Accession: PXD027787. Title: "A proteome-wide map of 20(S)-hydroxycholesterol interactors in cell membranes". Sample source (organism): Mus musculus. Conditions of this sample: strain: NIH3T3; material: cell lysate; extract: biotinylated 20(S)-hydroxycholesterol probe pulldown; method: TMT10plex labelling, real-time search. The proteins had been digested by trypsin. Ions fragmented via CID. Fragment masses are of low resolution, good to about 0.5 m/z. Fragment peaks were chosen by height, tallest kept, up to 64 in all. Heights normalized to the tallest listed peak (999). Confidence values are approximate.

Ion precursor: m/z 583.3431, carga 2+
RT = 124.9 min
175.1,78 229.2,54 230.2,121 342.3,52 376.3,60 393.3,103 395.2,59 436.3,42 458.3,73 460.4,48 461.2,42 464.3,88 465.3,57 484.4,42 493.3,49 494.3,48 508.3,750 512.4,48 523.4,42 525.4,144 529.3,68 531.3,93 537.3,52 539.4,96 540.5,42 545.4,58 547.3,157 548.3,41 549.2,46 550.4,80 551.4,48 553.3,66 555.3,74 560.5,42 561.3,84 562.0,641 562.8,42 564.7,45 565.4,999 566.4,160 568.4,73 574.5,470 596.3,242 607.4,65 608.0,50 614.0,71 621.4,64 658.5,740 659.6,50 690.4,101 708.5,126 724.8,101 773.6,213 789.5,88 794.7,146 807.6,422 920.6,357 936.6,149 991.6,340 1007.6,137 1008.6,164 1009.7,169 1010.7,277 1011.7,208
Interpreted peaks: 175.1 y1; 229.2 y2-NH3; 342.3 y3-NH3; 393.3 b1; 458.3 y4; 508.3 b2; 545.4 y5; 574.5 parent-H2O^2; 621.4 b3; 658.5 y6; 659.6 y6 M+1; 690.4 b4-H2O; 708.5 b4; 773.6 y7; 789.5 b5-H2O; 807.6 b5; 920.6 b6; 991.6 b7
Peptide: (tmt)-YDLSVLAR
Certainty: confident, 99%
Modifications: a TMT 6/10/11-plex tag on the N-terminus
Formula: C50[13C]4H89N12[15N]O15
Mass error: +0.9 ppm
Intensity explained: 42%
Bonds covered: 7 of 7
Taxon: Mus musculus